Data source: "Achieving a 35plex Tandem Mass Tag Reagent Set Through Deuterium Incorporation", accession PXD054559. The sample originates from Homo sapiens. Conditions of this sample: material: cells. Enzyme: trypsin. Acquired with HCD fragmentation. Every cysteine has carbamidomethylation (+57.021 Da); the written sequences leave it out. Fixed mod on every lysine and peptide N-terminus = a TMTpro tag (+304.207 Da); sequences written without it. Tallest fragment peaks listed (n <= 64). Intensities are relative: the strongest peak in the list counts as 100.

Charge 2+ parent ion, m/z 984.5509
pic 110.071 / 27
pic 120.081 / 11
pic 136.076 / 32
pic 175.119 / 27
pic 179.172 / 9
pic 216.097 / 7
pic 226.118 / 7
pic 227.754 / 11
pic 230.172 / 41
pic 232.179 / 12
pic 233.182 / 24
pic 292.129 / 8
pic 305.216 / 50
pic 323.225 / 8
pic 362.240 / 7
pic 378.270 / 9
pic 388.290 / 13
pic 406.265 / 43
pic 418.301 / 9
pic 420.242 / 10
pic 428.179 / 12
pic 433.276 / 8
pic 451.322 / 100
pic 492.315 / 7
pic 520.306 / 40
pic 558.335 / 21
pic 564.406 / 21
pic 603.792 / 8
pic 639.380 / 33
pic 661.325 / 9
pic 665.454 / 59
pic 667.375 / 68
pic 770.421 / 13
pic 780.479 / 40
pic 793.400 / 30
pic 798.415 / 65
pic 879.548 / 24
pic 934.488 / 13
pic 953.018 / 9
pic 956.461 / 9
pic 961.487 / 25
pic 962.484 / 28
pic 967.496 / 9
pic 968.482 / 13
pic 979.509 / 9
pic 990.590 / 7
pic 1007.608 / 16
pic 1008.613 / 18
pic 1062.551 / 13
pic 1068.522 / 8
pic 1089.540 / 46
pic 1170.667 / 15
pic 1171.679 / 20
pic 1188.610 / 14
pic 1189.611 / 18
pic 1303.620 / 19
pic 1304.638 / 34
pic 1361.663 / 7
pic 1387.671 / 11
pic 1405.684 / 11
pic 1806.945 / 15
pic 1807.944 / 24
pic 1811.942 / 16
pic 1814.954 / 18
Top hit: TNFMYQVDTLK
Certainty: 0.90
Precursor error: +9.6 ppm | Bonds covered: 10 of 10 | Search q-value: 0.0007 | From protein: Leucine-rich repeat flightless-interacting protein 1 (LRRFIP1, Q32MZ4) | Measured neutral mass: 1967.087 Da
Peak annotations: F immonium = 120.081, Y immonium = 136.076, int YQ = 292.129, tag ion = 305.216, a1+ = 378.270, b1+ = 406.265, y1+ = 451.322, a2+ = 492.315, b2+ = 520.306, y2+ = 564.406, a3+ = 639.380, y3+ = 665.454, b3+ = 667.375, a4+ = 770.421, y4+ = 780.479, b4+ = 798.415, y5+ = 879.548, b5+ = 961.487, b5+ isotope = 962.484, y6-NH3+ = 990.590, y6+ = 1007.608, y6+ isotope = 1008.613, b6+ = 1089.540, y7+ = 1170.667, y7+ isotope = 1171.679, b7+ = 1188.610, b7+ isotope = 1189.611